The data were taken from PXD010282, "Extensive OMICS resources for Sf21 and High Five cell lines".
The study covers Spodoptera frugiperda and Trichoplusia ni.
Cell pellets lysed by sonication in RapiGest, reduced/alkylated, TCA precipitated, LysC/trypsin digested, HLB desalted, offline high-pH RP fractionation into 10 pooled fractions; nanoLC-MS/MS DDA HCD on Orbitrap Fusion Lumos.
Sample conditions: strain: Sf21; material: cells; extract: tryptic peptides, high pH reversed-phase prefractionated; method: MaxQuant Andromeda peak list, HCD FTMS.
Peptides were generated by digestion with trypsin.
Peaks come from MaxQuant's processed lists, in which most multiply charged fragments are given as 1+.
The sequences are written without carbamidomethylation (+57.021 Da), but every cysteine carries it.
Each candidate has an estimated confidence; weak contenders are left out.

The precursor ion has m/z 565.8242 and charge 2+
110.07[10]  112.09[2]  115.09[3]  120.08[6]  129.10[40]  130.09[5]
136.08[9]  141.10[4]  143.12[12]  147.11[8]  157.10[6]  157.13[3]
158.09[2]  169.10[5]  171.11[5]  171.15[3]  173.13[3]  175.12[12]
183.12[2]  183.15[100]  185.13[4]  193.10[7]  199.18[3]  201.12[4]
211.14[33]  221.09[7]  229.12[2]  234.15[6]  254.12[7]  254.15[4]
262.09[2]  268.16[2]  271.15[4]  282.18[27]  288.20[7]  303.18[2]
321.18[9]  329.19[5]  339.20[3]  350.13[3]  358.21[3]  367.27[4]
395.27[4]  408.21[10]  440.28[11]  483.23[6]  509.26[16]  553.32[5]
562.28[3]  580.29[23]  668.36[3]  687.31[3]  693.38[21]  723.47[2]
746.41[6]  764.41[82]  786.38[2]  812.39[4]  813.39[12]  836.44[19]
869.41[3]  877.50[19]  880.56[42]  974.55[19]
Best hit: GVPIALATSSSK - almost certain
Mods: none; Elemental formula: C49H87N13O17; Precursor mass error: -0.4 ppm; Explained intensity: 44%; Bond coverage: 10 of 11; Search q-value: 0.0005; Source protein: pseudouridine 5'-phosphatase (LOC118277998, A0A2H1WL50); Residues: 112-123; Organism: Spodoptera frugiperda; Measured neutral mass: 1129.634 Da; Residues the ladder does not order: G1-V2
Marked peaks: {"y1": 147.11, "y2": 234.15, "y3": 321.18, "y4": 408.21, "y5": 509.26, "y6": 580.29, "y7": 693.38, "y8": 764.41, "y9": 877.50, "y10": 974.55, "b2": 157.10, "b3": 254.15, "y1-NH3": 130.09, "y6-H2O": 562.28, "y8-H2O": 746.41, "a2": 129.10, "internal PIA": 282.18, "internal PIAL": 395.27}